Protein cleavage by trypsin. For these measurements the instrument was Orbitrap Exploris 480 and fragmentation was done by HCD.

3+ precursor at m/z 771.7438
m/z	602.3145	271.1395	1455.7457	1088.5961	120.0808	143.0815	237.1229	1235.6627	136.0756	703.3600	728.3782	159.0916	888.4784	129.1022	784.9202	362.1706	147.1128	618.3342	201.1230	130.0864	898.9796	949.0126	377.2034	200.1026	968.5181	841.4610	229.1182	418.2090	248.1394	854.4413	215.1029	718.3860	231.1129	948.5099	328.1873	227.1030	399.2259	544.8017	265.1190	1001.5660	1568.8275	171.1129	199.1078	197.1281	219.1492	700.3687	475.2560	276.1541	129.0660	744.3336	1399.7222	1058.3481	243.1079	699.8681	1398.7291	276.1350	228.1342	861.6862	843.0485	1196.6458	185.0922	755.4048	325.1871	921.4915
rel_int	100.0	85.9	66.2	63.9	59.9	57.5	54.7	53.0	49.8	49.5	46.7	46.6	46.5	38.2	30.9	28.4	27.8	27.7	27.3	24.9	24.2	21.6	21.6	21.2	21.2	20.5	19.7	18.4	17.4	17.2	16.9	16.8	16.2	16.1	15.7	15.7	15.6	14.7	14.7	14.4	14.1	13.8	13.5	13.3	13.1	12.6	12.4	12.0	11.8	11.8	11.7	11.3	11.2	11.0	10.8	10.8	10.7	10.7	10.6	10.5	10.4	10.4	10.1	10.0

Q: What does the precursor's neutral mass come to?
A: Using (m/z − 1.00728) × 3, the mass is 2312.210 Da.

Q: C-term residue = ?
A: That is lysine (K).

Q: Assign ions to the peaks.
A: imm F at 120.0808, y_1-18 at 129.1022, y_1-17 at 130.0864, imm Y at 136.0756, b_2 at 143.0815, y_1 at 147.1128, int. LG at 171.1129, int. TP at 199.1078, int. AQ at 200.1026, int. SL at 201.1230, int. VD at 215.1029, int. DL at 229.1182, int. QF-28 at 248.1394, b_3 at 271.1395, int. QF at 276.1350, y_2 at 276.1541, int. VDL at 328.1873, int. FVD at 362.1706, y_3 at 377.2034, int. DLLG at 399.2259, b_4 at 418.2090, int. FVDL at 475.2560, y_9^2+ at 544.8017, y_5 at 602.3145, y_10^2+ at 618.3342, y_11^2+ at 699.8681, y_11^2+ isotope at 700.3687, y_6 at 703.3600, y_12^2+ at 728.3782, y_13^2+ at 784.9202, y_14^2+ at 841.4610, y_7 at 888.4784, y_15^2+ at 898.9796, y_16^2+ at 948.5099, y_16^2+ isotope at 949.0126, y_8 at 1001.5660, y_9 at 1088.5961, y_10 at 1235.6627, y_11 at 1398.7291, y_11 isotope at 1399.7222, y_12 at 1455.7457, y_13 at 1568.8275

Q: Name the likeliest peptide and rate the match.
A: AAQFVDLLGYFSLK[Carbamidomethyl]TPQTEK (high)

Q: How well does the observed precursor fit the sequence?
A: Computed m/z 771.7424, giving +1.9 ppm error.